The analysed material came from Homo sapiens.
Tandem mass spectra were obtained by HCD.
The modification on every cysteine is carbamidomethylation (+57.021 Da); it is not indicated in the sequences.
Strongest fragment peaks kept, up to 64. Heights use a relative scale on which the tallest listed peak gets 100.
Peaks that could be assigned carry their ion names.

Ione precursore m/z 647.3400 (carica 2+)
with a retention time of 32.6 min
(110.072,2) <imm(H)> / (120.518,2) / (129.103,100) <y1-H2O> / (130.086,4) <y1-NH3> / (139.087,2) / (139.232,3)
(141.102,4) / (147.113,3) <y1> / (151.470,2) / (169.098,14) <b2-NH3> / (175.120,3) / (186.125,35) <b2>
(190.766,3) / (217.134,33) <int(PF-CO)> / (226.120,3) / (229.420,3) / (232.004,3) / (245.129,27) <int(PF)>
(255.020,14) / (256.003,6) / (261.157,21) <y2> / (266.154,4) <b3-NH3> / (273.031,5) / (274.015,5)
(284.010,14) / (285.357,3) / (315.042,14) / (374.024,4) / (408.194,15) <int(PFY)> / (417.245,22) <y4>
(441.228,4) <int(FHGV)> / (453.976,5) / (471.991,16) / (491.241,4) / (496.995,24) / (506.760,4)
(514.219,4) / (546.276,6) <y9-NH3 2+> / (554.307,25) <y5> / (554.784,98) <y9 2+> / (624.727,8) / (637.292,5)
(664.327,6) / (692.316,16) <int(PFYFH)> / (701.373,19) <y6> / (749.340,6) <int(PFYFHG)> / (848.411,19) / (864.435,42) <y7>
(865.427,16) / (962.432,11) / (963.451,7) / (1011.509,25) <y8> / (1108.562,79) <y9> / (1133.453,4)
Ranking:
1. GKPFYFHGVNK - fairly high
Modified residues: none | Precursor error: -0.9 ppm | Bond coverage: 8 of 10 | Neutral mass: 1292.665 Da | Order taken from the database: G1-K2, G8-V9